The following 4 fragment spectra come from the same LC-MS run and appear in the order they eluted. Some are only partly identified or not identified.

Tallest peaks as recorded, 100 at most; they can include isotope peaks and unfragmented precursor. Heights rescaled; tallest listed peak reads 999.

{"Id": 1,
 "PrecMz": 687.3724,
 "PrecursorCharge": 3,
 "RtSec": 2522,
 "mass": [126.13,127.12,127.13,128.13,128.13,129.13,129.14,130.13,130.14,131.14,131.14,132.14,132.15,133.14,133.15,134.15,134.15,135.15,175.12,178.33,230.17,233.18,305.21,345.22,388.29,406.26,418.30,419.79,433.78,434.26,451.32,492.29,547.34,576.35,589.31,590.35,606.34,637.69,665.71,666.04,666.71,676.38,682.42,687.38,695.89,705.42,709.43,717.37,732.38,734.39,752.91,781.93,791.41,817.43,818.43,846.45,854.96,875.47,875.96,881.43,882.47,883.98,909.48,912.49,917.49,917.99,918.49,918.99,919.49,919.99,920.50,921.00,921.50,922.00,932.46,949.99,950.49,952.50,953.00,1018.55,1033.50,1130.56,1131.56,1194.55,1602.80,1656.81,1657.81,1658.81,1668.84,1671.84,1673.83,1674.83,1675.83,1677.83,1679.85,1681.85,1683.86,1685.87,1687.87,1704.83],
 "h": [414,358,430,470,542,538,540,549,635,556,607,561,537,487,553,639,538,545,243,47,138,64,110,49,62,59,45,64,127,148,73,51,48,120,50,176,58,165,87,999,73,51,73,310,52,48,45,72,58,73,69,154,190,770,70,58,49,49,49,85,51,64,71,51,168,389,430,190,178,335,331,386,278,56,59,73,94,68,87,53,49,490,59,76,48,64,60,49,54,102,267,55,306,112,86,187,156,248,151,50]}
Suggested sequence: [TMTpro]-EK[TMTpro]PTDM[Oxidation]QNFGLR (prob. 90%)
Mods: a TMTpro tag on the N-terminus, a TMTpro tag on K2 and oxidation on M6
Matched intensity: 65%
Backbone bonds with an ion: 8 of 11
Peaks accounted for: tag reporter 126.13 | tag reporter 127.12 | tag reporter 127.13 | tag reporter 128.13 | tag reporter 128.13 | tag reporter 129.13 | tag reporter 129.14 | tag reporter 130.13 | tag reporter 130.14 | tag reporter 131.14 | tag reporter 131.14 | tag reporter 132.14 | tag reporter 132.15 | tag reporter 133.14 | tag reporter 133.15 | tag reporter 134.15 | tag reporter 134.15 | tag reporter 135.15 | y1+ 175.12 | whole tag 305.21 | y3+ 345.22 | a1+ 406.26 | b2++ 433.78 | b1+ 434.26 | y4+ 492.29 | y5-NH3+ 589.31 | b5++ 590.35 | y5+ 606.34 | precursor-CH4SO+++ 666.04 | precursor+++ 687.38 | y6-NH3+ 717.37 | y6+ 734.39 | y7-CH4SO+ 817.43 | y7-CH4SO+ isotope 818.43 | y7+ 881.43 | y8-CH4SO+ 932.46 | y9-CH4SO+ 1033.50 | y10-CH4SO+ 1130.56 | y10-CH4SO+ isotope 1131.56 | y10+ 1194.55

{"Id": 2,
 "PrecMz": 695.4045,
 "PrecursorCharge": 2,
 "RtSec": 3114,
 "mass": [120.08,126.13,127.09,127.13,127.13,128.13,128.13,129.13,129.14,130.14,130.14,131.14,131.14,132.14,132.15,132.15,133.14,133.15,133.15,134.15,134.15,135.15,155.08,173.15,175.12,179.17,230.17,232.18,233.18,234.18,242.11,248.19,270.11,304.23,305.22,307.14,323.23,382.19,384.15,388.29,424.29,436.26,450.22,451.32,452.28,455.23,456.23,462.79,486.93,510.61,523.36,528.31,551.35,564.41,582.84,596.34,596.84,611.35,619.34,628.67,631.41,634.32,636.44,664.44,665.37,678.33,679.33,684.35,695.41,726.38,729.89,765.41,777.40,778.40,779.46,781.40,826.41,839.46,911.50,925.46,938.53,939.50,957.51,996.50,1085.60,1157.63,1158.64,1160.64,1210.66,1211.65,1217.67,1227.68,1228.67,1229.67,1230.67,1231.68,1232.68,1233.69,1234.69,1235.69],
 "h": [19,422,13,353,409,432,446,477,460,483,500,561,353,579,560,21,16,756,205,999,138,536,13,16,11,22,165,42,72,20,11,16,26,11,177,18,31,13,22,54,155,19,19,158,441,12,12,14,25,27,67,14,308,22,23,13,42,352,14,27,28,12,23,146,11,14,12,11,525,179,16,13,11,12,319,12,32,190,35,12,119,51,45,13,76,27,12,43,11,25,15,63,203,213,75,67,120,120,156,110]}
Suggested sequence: [TMTpro]-MDFAGLK[TMTpro] (prob. 45%); or [TMTpro]-MASMTIK[TMTpro] (prob. 15%); or anything else (prob. 40%)
More than one sequence is compatible with the scan.
Peaks accounted for (best match): immonium F 120.08 | tag reporter 126.13 | tag reporter 127.13 | tag reporter 127.13 | tag reporter 128.13 | tag reporter 128.13 | tag reporter 129.13 | tag reporter 129.14 | tag reporter 130.14 | tag reporter 130.14 | tag reporter 131.14 | tag reporter 131.14 | tag reporter 132.14 | tag reporter 132.15 | tag reporter 132.15 | tag reporter 133.14 | tag reporter 133.15 | tag reporter 133.15 | tag reporter 134.15 | tag reporter 134.15 | tag reporter 135.15 | whole tag 305.22 | b1+ 436.26 | y1+ 451.32 | y2+ 564.41 | precursor++ 695.41 | b5+ 826.41 | a6+ 911.50 | b6+ 939.50

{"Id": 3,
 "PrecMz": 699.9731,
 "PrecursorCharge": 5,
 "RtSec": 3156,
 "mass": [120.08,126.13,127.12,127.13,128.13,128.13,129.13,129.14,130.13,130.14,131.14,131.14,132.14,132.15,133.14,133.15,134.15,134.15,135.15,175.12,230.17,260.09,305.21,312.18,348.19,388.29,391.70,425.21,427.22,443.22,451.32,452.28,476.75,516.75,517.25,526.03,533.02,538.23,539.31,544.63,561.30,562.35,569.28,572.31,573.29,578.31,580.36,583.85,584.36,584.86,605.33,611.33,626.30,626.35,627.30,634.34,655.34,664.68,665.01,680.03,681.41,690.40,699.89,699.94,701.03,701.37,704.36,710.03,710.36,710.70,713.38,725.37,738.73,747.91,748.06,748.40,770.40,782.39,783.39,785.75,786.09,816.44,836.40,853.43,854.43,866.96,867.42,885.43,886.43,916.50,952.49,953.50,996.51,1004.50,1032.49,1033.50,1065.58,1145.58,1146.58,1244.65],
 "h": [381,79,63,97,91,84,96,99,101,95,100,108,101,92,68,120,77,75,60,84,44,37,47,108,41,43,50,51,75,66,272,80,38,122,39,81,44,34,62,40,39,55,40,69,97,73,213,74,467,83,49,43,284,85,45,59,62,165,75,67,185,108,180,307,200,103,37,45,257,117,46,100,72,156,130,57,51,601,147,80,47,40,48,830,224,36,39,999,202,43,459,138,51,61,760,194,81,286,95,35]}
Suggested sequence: [TMTpro]-AIMK[TMTpro]DPDDHTVC[Carbamidomethyl]HLLFANQTEK[TMTpro] (prob. 99%)
Mods: a TMTpro tag on the N-terminus, a TMTpro tag on K4, carbamidomethylation on C12 and a TMTpro tag on K22
Matched intensity: 36%
Backbone bonds with an ion: 13 of 21
Peaks accounted for: immonium F 120.08 | tag reporter 126.13 | tag reporter 127.12 | tag reporter 127.13 | tag reporter 128.13 | tag reporter 128.13 | tag reporter 129.13 | tag reporter 129.14 | tag reporter 130.13 | tag reporter 130.14 | tag reporter 131.14 | tag reporter 131.14 | tag reporter 132.14 | tag reporter 132.15 | tag reporter 133.14 | tag reporter 133.15 | tag reporter 134.15 | tag reporter 134.15 | tag reporter 135.15 | whole tag 305.21 | y1+ 451.32 | b9+++ 544.63 | y2-H2O+ 562.35 | b10+++ 578.31 | y2+ 580.36 | b5++ 584.36 | b5++ isotope 584.86 | b11+++ 611.33 | b12+++ 664.68 | b12+++ isotope 665.01 | y3+ 681.41 | b7++ 690.40 | b13+++ 710.36 | b13+++ isotope 710.70 | b8++ 747.91 | b14+++ 748.06 | b15+++ 785.75 | b15+++ isotope 786.09 | b9++ 816.44 | b10++ 866.96 | b11++ 916.50 | b12++ 996.51

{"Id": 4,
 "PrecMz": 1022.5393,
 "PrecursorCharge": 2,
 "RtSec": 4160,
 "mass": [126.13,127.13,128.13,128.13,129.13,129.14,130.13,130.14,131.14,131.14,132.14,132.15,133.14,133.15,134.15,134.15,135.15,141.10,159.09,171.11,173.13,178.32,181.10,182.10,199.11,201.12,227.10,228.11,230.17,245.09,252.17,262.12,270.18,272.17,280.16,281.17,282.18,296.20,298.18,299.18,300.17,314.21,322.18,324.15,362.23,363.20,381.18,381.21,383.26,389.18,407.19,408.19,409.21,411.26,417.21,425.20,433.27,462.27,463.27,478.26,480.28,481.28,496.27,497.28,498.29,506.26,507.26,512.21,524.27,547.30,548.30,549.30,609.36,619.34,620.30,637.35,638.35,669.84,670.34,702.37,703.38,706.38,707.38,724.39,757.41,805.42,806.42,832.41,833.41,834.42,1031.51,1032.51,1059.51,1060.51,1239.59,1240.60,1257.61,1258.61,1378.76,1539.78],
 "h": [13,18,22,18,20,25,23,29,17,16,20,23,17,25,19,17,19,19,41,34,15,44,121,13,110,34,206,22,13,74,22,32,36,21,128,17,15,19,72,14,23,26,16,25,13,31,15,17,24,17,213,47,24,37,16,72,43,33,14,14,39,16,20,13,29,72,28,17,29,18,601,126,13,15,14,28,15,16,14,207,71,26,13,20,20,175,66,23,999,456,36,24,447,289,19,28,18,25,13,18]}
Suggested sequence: [TMTpro]-GADPGMPEPTVLSLLWG (prob. 99%)
Mods: a TMTpro tag on the N-terminus
Matched intensity: 82%
Backbone bonds with an ion: 8 of 16
Peaks accounted for: tag reporter 126.13 | tag reporter 127.13 | tag reporter 128.13 | tag reporter 128.13 | tag reporter 129.13 | tag reporter 129.14 | tag reporter 130.13 | tag reporter 130.14 | tag reporter 131.14 | tag reporter 131.14 | tag reporter 132.14 | tag reporter 132.15 | tag reporter 133.14 | tag reporter 133.15 | tag reporter 134.15 | tag reporter 134.15 | tag reporter 135.15 | immonium W 159.09 | int(PT-CO) 171.11 | int(TV-CO) 173.13 | int(PT-H2O) 181.10 | int(PT-H2O) isotope 182.10 | int(PT) 199.11 | int(TV) 201.12 | int(PE) 227.10 | int(PE) isotope 228.11 | y2+ 262.12 | int(LW-CO) 272.17 | int(PTV-H2O) 280.16 | int(PTV-H2O) isotope 281.17 | int(TVL-H2O) 296.20 | int(PTV) 298.18 | int(PTV) isotope 299.18 | int(LW) 300.17 | int(TVL) 314.21 | int(PEP) 324.15 | b1+ 362.23 | int(PTVL) 411.26 | int(PEPT) 425.20 | b2+ 433.27 | int(PTVLS) 498.29 | int(PGMPE) 512.21 | int(PEPTV) 524.27 | b3+ 548.30 | b3+ isotope 549.30 | int(PEPTVL) 637.35 | int(PEPTVL) isotope 638.35 | b5+ 702.37 | b5+ isotope 703.38 | a6+ 805.42 | a6+ isotope 806.42 | b6+ 833.41 | b6+ isotope 834.42 | a8+ 1031.51 | a8+ isotope 1032.51 | b8+ 1059.51 | b8+ isotope 1060.51 | b10-H2O+ 1239.59 | b10-H2O+ isotope 1240.60 | b10+ 1257.61 | b10+ isotope 1258.61

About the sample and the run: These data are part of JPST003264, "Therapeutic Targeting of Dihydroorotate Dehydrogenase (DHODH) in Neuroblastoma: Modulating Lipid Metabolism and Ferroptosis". Biological source: Homo sapiens. Cells lysed in SDC/SLS phase-transfer buffer, reduced, alkylated, Lys-C/trypsin digested, TMTpro 18-plex labelled, pooled, high-pH reversed-phase fractionated into 8 fractions; nano-LC C18 50 min gradient, Orbitrap Fusion Lumos DDA HCD MS2. Sample details: strain: SK-N-BE(2)C; material: cells; medium: DMEM with 10% fetal bovine serum; mixed conditions: Regorafenib vs DMSO vehicle, DHODH shRNA knockdown vs LacZ control; fraction: fraction 7. Digestion: trypsin. Instrument: Orbitrap Fusion Lumos (fragmentation by HCD).